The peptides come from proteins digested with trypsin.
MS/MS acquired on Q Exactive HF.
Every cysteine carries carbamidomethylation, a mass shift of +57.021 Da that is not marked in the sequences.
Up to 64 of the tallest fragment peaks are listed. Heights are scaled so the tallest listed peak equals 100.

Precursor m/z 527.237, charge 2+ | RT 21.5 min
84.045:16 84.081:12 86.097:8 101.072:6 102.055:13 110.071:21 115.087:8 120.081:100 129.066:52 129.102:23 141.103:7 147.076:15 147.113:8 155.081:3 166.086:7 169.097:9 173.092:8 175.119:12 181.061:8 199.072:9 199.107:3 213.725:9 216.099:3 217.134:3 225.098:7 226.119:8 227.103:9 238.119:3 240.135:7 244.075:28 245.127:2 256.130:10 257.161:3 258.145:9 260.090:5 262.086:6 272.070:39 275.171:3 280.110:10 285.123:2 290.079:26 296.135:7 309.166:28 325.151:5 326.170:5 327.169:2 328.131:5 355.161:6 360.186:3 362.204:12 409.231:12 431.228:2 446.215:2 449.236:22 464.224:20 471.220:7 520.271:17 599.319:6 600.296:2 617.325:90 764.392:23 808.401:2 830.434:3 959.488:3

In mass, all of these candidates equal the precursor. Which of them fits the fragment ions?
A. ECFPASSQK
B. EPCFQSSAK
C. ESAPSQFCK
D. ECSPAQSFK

Answer: A, ECFPASSQK.

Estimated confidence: very strong, 99%
Fragment assignments: 120.081 Imm-F, 617.325 y6, 272.070 b2-H2O, 309.166 y6++, 290.079 b2, 764.392 y7, 129.102 y1-H2O, 449.236 y4, 520.271 y5, 84.045 Imm-E-H2O, 102.055 a1, 362.204 y3, 84.081 Imm-K-NH3, 256.130 internal PAS, 169.097 internal PA, 258.145 y2-NH3, 147.113 y1, 471.220 internal PASSQ, 141.103 internal PA-CO, 599.319 y6-H2O, 101.072 Imm-Q, 262.086 a2, 275.171 y2, 238.119 internal PAS-H2O, 257.161 y2-H2O, 216.099 internal SQ, 217.134 internal FP-CO, 600.296 y6-NH3, 245.127 internal FP, 431.228 y4-H2O